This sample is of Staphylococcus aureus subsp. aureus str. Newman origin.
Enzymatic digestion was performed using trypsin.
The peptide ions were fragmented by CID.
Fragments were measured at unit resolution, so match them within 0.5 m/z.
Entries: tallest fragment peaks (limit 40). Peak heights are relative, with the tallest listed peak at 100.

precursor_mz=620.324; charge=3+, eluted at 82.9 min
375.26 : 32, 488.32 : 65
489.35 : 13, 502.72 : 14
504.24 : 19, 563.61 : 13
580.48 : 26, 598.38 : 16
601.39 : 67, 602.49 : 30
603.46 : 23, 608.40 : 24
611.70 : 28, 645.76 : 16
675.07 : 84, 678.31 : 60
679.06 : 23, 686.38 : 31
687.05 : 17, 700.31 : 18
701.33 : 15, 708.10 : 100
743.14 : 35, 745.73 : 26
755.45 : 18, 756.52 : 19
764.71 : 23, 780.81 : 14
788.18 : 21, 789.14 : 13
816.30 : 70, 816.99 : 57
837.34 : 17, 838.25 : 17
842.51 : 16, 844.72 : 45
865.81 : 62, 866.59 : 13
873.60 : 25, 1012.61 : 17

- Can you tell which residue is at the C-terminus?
  R = arginine.

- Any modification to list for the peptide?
  Negative.

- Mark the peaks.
  488.32 = y4; 601.39 = y5; 678.31 = y12^2; 816.30 = y14^2; 873.60 = y15^2; 504.24 = b4; 580.48 = b10^2; 686.38 = b12^2; 375.26 = y3 or b3; 743.14 = y13^2 or b13^2; 489.35 = y4 iso1; 602.49 = y5 iso1

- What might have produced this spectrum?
  LNFEPKEGDEVLLEAR (99%)

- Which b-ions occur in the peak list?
  b4, b10 and b12.

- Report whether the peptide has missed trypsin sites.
  Uncut after K6; total 1.